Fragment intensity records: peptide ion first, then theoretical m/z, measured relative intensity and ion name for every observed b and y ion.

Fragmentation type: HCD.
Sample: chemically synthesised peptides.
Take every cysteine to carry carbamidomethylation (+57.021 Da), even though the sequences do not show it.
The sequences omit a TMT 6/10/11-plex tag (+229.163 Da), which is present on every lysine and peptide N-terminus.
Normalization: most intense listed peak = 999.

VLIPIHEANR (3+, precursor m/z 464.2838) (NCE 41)
175.12 170 y1
289.16 20 y2
313.65 140 y5^2
329.24 500 b1
360.20 210 y3
442.32 999 b2
489.24 310 y4
555.41 749 b3
626.30 330 y5
652.46 30 b4
739.38 60 y6
765.54 40 b5
836.44 80 y7

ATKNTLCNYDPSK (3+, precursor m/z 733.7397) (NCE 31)
280.68 21 y3^2
301.21 42 b1
376.28 83 y1
437.28 21 b4^2
463.31 42 y2
487.81 83 b5^2
544.35 146 b6^2
560.36 812 y3
624.36 146 b7^2
675.39 166 y4
681.38 208 b8^2
762.92 146 b9^2
820.43 999 b10^2
838.45 62 y5
912.47 21 b12^2
950.01 42 y12^2
952.49 62 y6
1087.69 21 b6
1112.52 62 y7
1225.61 21 y8

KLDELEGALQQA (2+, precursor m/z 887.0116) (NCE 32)
218.11 190 y2
346.17 80 y3
459.26 10 y4
587.43 80 b1
593.86 280 b6^2
622.37 599 b7^2
657.89 999 b8^2
714.43 360 b9^2
778.46 290 b10^2
815.54 120 b3
842.49 80 b11^2
944.58 60 b4
1057.67 50 b5
1186.71 70 b6
1243.73 60 b7
1314.77 90 b8
1427.85 20 b9

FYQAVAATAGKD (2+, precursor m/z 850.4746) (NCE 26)
377.24 639 b1
491.30 100 y2
540.30 450 b2
548.32 370 y3
619.36 330 y4
662.36 20 y11^2
668.36 609 b3
720.41 480 y5
739.40 689 b4
783.96 999 b11^2
791.45 599 y6
838.47 859 b5
862.48 989 y7
909.50 519 b6
961.55 480 y8
980.54 390 b7
1032.59 470 y9
1081.59 200 b8
1152.63 80 b9
1160.65 290 y10
1209.65 60 b10
1323.71 400 y11

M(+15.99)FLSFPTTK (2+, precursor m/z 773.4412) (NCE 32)
376.28 270 y1
377.21 210 b1
477.32 160 y2
524.27 130 b2
578.37 50 y3
637.36 150 b3
675.42 999 y4
724.39 150 b4
822.49 260 y5
871.46 130 b5
909.52 350 y6
1022.61 130 y7
1169.68 160 y8

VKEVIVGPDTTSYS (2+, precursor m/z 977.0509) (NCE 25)
269.11 100 y2
329.24 60 b1
356.15 30 y3
457.19 30 y4
558.24 50 y5
592.39 150 b7^2
640.92 30 b8^2
686.50 50 b2
698.43 939 b9^2
748.96 450 b10^2
770.32 180 y7
799.48 809 b11^2
815.54 110 b3
827.34 589 y8
843.00 999 b12^2
914.61 280 b4
924.53 599 b13^2
926.41 260 y9
1027.69 539 b5
1039.49 70 y10
1126.76 789 b6
1138.56 20 y11
1183.78 180 b7
1395.86 30 b9

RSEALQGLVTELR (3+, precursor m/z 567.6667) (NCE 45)
175.12 889 y1
193.64 130 b1^2
237.16 90 b2^2
288.20 999 y2
301.68 889 b3^2
337.20 320 b4^2
386.27 90 b1
393.74 180 b5^2
394.24 60 y7^2
417.25 100 y3
457.77 460 b6^2
458.27 180 y8^2
473.30 60 b2
486.28 839 b7^2
518.29 430 y4
542.82 300 b8^2
592.35 50 b9^2
602.35 360 b3
617.36 400 y5
658.36 10 y12^2
673.38 330 b4
730.45 110 y6
786.47 200 b5
787.47 490 y7
914.53 80 b6
915.53 170 y8
971.55 280 b7
1028.61 40 y9
1084.63 60 b8
1099.65 30 y10
1228.69 20 y11
1315.72 10 y12

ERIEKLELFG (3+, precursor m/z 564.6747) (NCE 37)
223.11 568 y2
258.16 204 b2^2
336.19 45 y3
359.21 68 b1
379.22 182 b4^2
515.31 45 b2
557.85 114 b5^2
614.39 136 b6^2
628.40 23 b3
667.41 91 y9^2
678.92 999 b7^2
735.46 318 b8^2
757.44 114 b4
935.58 45 y6
1177.70 45 y8

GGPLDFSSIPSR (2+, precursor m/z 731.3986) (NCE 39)
175.12 340 y1
262.15 20 y2
287.19 220 b1
344.21 250 b2
359.20 420 y3
441.27 40 b3
472.29 100 y4
554.35 150 b4
559.32 70 y5
646.35 90 y6
669.38 999 b5
793.42 869 y7
816.45 100 b6
903.48 120 b7
908.45 90 y8
990.51 280 b8
1021.53 30 y9
1103.59 100 b9
1118.58 70 y10
1175.61 70 y11
1287.68 80 b11

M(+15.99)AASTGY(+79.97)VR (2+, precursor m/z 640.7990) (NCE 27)
175.12 999 y1
377.21 500 b1
448.24 310 b2
519.28 370 b3
574.24 220 y4
606.31 110 b4
675.29 180 y5
707.36 130 b5
762.32 370 y6
764.38 100 b6
833.36 250 y7
904.39 480 y8
1007.41 200 b7
1106.48 280 b8